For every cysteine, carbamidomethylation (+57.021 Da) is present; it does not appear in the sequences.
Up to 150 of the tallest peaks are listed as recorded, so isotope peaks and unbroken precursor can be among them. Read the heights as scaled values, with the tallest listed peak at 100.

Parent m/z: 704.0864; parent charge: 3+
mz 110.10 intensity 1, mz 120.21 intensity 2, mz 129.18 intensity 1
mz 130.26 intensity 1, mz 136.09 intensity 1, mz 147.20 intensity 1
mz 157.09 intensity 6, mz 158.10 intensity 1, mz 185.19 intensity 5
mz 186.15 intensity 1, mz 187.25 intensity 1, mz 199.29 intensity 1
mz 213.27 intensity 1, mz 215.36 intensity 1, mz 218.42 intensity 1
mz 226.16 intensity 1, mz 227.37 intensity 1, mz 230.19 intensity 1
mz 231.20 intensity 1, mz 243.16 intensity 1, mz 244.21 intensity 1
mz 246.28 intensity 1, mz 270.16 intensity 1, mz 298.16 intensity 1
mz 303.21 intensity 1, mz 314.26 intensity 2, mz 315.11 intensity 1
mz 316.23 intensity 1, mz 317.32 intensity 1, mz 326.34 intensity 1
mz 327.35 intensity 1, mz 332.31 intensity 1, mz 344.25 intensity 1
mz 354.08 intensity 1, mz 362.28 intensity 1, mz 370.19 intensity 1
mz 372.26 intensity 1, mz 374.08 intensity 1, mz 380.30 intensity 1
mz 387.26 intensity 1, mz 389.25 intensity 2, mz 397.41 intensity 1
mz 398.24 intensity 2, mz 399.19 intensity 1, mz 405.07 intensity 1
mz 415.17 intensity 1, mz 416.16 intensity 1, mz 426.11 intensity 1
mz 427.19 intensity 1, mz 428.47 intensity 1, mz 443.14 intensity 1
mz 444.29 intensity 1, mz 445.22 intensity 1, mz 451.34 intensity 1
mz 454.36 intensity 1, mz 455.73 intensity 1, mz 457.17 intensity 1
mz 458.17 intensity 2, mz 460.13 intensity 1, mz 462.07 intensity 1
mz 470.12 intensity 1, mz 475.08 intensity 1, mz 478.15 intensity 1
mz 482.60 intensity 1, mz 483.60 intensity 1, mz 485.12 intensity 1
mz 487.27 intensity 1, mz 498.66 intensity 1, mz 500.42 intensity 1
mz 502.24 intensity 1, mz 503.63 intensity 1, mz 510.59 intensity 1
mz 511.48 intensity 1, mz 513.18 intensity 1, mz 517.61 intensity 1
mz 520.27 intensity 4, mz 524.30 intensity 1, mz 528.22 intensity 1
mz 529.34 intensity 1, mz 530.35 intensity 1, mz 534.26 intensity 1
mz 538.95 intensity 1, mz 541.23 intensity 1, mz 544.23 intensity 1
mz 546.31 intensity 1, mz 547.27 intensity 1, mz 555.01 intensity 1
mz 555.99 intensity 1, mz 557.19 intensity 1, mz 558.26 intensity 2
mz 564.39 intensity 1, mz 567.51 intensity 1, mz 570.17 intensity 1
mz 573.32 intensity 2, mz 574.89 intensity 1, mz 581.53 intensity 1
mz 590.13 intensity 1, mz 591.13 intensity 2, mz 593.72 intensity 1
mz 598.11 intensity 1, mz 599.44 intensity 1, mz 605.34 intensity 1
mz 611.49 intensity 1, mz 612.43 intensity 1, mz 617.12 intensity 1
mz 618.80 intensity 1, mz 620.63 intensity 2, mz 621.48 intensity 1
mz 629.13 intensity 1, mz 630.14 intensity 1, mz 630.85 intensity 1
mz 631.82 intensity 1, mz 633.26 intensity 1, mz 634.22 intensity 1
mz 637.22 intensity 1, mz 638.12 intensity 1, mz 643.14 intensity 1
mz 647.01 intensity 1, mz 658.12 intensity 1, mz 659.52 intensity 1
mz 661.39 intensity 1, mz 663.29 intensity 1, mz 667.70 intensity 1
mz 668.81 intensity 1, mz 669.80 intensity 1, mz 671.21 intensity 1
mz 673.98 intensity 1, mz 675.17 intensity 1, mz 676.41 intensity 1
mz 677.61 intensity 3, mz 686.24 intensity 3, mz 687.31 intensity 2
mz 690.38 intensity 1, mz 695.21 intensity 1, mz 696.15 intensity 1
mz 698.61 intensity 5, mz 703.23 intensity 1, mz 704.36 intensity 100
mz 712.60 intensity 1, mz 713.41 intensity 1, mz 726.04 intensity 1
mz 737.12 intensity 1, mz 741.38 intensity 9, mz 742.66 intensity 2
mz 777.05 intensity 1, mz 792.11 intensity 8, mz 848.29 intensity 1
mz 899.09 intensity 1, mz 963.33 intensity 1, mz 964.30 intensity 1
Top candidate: not identified

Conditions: Species: Mus musculus. Experimental condition: material: retina; genotype: RhoP23H/WT heterozygous; health: retinitis pigmentosa model (autosomal dominant). Peptides were generated by digestion with trypsin. Measured on Orbitrap Fusion Lumos (HCD). Expect fragment mass errors of up to 0.5 m/z.